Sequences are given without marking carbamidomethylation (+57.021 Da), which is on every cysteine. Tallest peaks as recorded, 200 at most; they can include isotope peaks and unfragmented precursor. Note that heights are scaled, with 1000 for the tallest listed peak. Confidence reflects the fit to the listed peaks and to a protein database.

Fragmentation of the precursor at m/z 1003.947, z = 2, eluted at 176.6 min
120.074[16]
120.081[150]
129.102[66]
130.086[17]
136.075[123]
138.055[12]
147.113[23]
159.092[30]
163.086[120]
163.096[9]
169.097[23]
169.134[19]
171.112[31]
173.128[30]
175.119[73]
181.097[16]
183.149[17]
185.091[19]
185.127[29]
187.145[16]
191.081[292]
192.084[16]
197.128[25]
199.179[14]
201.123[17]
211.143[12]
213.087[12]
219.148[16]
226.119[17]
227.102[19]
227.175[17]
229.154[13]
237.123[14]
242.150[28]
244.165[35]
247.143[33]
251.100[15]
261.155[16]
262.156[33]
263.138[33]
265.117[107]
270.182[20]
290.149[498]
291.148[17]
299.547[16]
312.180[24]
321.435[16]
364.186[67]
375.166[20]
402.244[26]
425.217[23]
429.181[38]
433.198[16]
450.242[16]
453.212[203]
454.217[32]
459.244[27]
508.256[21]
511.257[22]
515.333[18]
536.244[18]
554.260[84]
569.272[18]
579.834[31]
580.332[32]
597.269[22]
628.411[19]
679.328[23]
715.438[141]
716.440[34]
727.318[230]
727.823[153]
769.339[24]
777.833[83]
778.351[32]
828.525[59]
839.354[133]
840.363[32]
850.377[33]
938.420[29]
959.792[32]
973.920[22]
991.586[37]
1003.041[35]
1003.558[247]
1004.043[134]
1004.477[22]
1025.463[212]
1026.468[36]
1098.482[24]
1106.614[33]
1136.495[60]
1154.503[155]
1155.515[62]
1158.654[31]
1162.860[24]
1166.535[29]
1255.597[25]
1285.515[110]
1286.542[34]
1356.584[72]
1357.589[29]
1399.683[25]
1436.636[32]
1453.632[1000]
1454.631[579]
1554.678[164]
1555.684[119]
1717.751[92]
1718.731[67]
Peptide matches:
1. (+43.01)-FVYTPAMESVCGYFHR (very strong, 99%)
Elemental formula: C91H127N23O25S2 | Calculated mass: 2005.8815 Da | Organism: Homo sapiens | Residues whose order the peaks leave open: A6-M7, G12-Y13
Fragment ions: 175.119 is y1 +R | 312.180 is y2 +H | 459.244 is y3 +F | 679.328 is y5 +GY | 839.354 is y6 +C | 938.420 is y7 +V | 1025.463 is y8 +S | 1154.503 is y9 +E | 1356.584 is y11 +AM | 1453.632 is y12 +P | 727.318 is y12(2+) | 1554.678 is y13 +T | 1717.751 is y14 +Y | 191.081 is b1 +(+43.01)-F | 290.149 is b2 +V | 453.212 is b3 +Y | 554.260 is b4 +T | 1136.495 is y9-H2O | 850.377 is y14-H2O(2+) | 536.244 is b4-H2O | 163.086 is a1 | 262.156 is a2 | 425.217 is a3 | 169.097 is int. PA | 237.123 is int. YT-CO | 263.138 is int. VY | 265.117 is int. YT | 364.186 is int. VYT | 429.181 is int. PAME | 120.081 is imm F | 136.075 is imm Y | 192.084 is b1+i | 454.217 is b3+i | 727.823 is y12(2+)+i | 840.363 is y6+i | 1026.468 is y8+i | 1155.515 is y9+i | 1357.589 is y11+i | 1454.631 is y12+i | 1555.684 is y13+i

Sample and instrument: Source organism: Homo sapiens. The study compares the secreted proteins (secretome) of parental MDA-MB-231 breast cancer cells and a bone-tropic subclone (1833). Both were grown under normoxia or hypoxia for 24 h. Conditioned media were analysed by label-free proteomics (two repeats) and by SILAC with standard and reverse labelling (two repeats). Digestion was done with trypsin. The experiment used HCD for fragmentation.